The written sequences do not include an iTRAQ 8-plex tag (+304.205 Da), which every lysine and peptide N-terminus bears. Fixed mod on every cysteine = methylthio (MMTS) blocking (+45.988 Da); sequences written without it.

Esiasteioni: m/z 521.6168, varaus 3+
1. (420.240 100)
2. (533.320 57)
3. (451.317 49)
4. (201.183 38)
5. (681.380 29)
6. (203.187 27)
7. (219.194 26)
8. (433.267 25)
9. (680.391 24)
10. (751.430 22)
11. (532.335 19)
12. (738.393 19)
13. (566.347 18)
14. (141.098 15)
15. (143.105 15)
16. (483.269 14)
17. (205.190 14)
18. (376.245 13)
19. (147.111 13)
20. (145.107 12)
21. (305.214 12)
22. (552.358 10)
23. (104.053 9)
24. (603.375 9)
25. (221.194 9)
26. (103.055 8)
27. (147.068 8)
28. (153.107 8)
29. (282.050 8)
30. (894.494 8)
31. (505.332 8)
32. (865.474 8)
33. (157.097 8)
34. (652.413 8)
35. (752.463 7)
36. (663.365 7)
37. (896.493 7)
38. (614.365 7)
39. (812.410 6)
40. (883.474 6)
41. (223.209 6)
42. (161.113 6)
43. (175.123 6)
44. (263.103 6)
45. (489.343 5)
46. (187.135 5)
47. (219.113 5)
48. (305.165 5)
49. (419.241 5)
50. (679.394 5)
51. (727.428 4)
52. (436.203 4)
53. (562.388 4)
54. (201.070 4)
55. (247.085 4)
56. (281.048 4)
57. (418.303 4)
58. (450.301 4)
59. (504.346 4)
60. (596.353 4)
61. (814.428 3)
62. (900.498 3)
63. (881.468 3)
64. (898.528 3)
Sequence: DIFAMDDK, 99%
PTMs: only the fixed ones | Calculated monoisotopic mass: 1561.8272 Da | Precursor error: +0.9 ppm | Share of listed intensity explained: 42% | Bond coverage: 7 of 7 | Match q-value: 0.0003 | Protein match: Succinate--CoA ligase [GDP-forming] subunit beta, mitochondrial (SUCLG2, Q96I99) | Location: 272-279 | Protein's organism: Homo sapiens | Neutral mass: 1561.829 Da | Residues whose order the peaks leave open: none
Fragment annotation:
451.317 y1
566.347 y2
681.380 y3
812.410 y4
420.240 b1
533.320 b2
680.391 b3
751.430 b4
663.365 y3-H2O
505.332 a2
219.113 internal FA
104.053 immonium M
305.214 intact tag

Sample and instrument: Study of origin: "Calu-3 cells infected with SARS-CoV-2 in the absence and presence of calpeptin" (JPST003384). The sample under study is from Homo sapiens. The proteins were cleaved with trypsin. Instrument for these spectra: TripleTOF 5600.